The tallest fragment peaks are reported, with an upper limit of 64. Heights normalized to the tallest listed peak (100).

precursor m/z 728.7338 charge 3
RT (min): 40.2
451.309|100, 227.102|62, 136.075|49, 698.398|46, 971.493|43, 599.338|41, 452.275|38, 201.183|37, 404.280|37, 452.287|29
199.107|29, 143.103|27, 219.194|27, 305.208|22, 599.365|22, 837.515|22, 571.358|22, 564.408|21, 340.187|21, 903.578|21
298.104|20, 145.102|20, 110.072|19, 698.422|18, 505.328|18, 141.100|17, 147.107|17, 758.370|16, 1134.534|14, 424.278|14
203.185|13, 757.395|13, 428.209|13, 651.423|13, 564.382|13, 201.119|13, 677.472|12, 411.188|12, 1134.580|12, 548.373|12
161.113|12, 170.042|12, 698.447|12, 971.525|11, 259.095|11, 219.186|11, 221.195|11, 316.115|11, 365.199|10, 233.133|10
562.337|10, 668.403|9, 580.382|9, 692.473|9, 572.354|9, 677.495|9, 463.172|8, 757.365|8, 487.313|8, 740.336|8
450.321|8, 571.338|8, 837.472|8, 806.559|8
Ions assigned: 136.075 is imm. Y; 340.187 is internal-PEL; 404.280 is b_1; 451.309 is y_1; 452.287 is y_5++; 487.313 is b_2-H2O; 505.328 is b_2; 564.408 is y_2; 668.403 is b_3; 677.495 is y_3; 903.578 is y_5; 971.493 is b_6; 1134.580 is b_7
First choice: [+304.2054]-VTYTSDYFPELLK[+304.2054]
How sure: 0.99
Molecular formula: C89[13C]14H158N20[15N]2O29
Observed mass: 2183.180 Da

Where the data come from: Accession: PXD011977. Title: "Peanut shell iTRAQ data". The sample originates from Arachis hypogaea. Experimental condition: run type: fraction series; material: shell; extract: high-pH reversed-phase peptide fraction; itraq channels: mixed treatment conditions. Enzyme: trypsin. Acquisition instrument: TripleTOF 5600.